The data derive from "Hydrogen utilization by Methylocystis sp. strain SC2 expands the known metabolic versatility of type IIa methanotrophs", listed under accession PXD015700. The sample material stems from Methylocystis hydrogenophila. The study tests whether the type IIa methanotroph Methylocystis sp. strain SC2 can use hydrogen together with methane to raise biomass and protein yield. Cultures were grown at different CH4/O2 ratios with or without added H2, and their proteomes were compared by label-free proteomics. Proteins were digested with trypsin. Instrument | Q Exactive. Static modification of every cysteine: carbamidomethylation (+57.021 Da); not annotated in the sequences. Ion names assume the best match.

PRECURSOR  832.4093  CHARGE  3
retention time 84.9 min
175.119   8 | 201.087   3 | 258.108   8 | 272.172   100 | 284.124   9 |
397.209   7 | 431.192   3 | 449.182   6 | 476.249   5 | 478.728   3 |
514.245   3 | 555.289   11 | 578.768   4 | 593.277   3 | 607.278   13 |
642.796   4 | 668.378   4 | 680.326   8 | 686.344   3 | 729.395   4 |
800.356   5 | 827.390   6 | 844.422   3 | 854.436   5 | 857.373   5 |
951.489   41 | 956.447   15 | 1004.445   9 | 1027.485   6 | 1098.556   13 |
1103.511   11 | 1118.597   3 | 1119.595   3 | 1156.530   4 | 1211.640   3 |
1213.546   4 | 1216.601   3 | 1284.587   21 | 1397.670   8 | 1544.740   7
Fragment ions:
y1+ +R	175.119
y2+ +P	272.172
y5+ +PAD	555.289
y6+ +L	668.378
y8+ +GE	854.436
y9+ +P	951.489
y9++	476.249
y10+ +F	1098.556
y11+ +I	1211.640
b7+	800.356
b8+ +G	857.373
b9+ +V	956.447
b9++	478.728
b10+ +A	1027.485
b10++	514.245
b11+ +E	1156.530
b11++	578.768
b12+ +G	1213.546
b12++	607.278
b13+ +A	1284.587
b13++	642.796
b14+ +I	1397.670
b15+ +F	1544.740
internal AE	201.087
internal AEG	258.108
internal PGE	284.124
internal PGEL	397.209
internal FPGE	431.192
Putative peptide: IGHETFDGVAEGAIFPGELPADPR
Estimated confidence: 99%
Modifications: none | Elemental formula: C112H167N29O36 | Calculated mass: 2494.2129 Da | Intensity explained: 84% | Backbone bonds with an ion: 14 of 23 | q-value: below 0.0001 | Observed mass: 2494.206 Da | Residues the ladder does not order: I1-D7, G17-E18, P20-D22
Likely also present: FDWIVCDSPAGIER (2+, m/z 832.89): b3+ 449.182, y8+ 844.422, y9+ 1004.445, y10+ 1103.511, y11+ 1216.601